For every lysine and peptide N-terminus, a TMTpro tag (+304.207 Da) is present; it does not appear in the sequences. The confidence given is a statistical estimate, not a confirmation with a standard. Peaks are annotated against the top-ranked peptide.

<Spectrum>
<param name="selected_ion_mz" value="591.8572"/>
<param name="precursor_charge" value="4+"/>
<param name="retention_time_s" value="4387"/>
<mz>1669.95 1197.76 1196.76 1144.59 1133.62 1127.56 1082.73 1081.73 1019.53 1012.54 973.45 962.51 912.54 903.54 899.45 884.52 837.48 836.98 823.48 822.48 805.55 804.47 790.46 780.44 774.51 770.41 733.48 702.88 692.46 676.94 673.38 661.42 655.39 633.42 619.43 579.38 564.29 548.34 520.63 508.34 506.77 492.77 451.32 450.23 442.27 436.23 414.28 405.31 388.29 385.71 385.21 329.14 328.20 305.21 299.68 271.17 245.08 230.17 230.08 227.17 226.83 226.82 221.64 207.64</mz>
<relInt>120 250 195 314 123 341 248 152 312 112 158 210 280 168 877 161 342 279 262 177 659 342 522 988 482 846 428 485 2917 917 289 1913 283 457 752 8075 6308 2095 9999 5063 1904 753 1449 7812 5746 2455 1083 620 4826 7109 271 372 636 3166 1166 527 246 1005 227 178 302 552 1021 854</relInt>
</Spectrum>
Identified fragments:
- b1++, 221.64
- int LL, 227.17
- int GGD, 230.08
- int DE, 245.08
- b2++, 271.17
- b3++, 299.68
- tag ion, 305.21
- b4++, 328.20
- int VGGD, 329.14
- b5++, 385.71
- a1, 414.28
- b1, 442.27
- b6++, 450.23
- y1, 451.32
- b7++, 506.77
- y2, 508.34
- b9+++, 520.63
- int DK, 548.34
- b8++, 564.29
- y3, 579.38
- y6++, 619.43
- b4, 655.39
- int LDK, 661.42
- y7++, 676.94
- y4, 692.46
- y8++, 733.48
- b5, 770.41
- int LDKL, 774.51
- b9++, 780.44
- int ELDK, 790.46
- y5, 805.55
- b10++, 836.98
- b10++ isotope, 837.48
- b6, 899.45
- y12++, 912.54
- b7, 1012.54
- b8, 1127.56
Potential peptides:
#1 HVGGDELDKLLAGK | 0.99
Modified residues: only the fixed ones; Calculated mass: 2363.3994 Da; Mass error: +0.1 ppm; Share of listed intensity explained: 83%; Bond coverage: 13 of 13; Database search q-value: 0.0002; Measured neutral mass: 2363.400 Da

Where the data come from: The peptides come from proteins digested with trypsin. Mass spectrometer used: Orbitrap Fusion Lumos.